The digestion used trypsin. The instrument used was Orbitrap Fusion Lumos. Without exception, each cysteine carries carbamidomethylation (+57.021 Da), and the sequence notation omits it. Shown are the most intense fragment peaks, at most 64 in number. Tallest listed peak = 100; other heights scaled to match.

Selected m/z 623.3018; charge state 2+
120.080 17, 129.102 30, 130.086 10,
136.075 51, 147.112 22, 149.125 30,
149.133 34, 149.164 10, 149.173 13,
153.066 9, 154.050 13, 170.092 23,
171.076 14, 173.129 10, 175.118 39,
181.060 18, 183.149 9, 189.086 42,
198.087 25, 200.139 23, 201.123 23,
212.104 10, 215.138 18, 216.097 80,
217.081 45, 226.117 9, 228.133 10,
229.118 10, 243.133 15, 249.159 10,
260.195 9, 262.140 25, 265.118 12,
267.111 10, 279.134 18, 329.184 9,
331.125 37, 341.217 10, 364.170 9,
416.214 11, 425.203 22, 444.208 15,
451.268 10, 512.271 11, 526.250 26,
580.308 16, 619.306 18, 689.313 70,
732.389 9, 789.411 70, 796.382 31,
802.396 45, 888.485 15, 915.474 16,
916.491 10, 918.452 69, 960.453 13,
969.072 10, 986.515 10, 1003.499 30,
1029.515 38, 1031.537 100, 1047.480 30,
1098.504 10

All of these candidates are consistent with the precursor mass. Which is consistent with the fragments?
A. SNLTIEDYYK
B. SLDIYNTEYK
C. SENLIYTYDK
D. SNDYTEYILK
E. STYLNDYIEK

Candidate C.

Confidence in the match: 99%
Identified fragments:
ion	m/z
y1-H2O	129.102
y1-NH3	130.086
imm Y	136.075
y1	147.112
a2	189.086
b2	217.081
y2	262.140
b3	331.125
internal NLI	341.217
a4	416.214
y3	425.203
b4	444.208
y4	526.250
y5	689.313
y6	802.396
y7	915.474
y8	1029.515
Likely interfering peptide: SQLEGLEESVR [z=2] - y1 175.118, b2 216.097, b3 329.184, y5 619.306, y6 732.389, y7 789.411, y8 918.452, y9 1031.537